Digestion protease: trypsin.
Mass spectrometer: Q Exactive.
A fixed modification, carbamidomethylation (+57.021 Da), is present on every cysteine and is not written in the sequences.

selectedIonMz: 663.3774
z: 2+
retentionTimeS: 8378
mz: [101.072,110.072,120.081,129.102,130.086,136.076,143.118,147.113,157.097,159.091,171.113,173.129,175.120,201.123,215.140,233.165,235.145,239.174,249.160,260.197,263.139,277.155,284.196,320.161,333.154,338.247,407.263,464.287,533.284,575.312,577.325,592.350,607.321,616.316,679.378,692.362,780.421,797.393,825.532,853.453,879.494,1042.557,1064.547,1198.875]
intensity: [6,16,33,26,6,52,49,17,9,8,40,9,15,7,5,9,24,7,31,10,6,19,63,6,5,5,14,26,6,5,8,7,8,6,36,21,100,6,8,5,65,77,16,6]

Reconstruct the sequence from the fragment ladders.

Precursor at m/z 663.3774 and 2+, hence neutral mass 1324.740 Da.

Stepping through the y ions from the C-terminus, beginning from water plus a proton (19.018):
y1 147.113: +128.095 = K
y2 260.197: +113.084 = L/I
y3 407.263: +147.066 = F
y4 464.287: +57.024 = G
y5 592.350: +128.063 = Q
y6 679.378: +87.028 = S
y7 780.421: +101.043 = T
y8 879.494: +99.073 = V
y9 1042.557: +163.063 = Y
Gap between the last y ion and the whole peptide (MH+): 283.19 = a stretch that the mass alone does not identify

In the b series, reading runs from the N-terminus and begins at a proton (1.007):
b2 171.113: +170.106 = a gap that could be A + V, or G + L/I
b3 284.196: +113.083 = L/I

So far the sequence reads [170.106]LYVTSQGFLK, with masses in place of the unread parts. I and L are not distinguished.

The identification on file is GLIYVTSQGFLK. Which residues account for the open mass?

170.106: GL, 170.106 by calculation
Total: 1324.739 Da calculated, 1324.740 Da from the precursor.

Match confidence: almost certain
Peak identities: Q immonium (101.072), F immonium (120.081), y1-H2O (129.102), y1-NH3 (130.086), Y immonium (136.076), a2 (143.118), y1 (147.113), b2 (171.113), internal-VT-CO (173.129), internal-VT (201.123), internal-YV-CO (235.145), internal-IY-CO (249.160), y2 (260.197), internal-YV (263.139), internal-IY (277.155), b3 (284.196), internal-QGF (333.154), y3 (407.263), y4 (464.287), y5 (592.350), y6 (679.378), y7 (780.421), y8 (879.494), y9 (1042.557)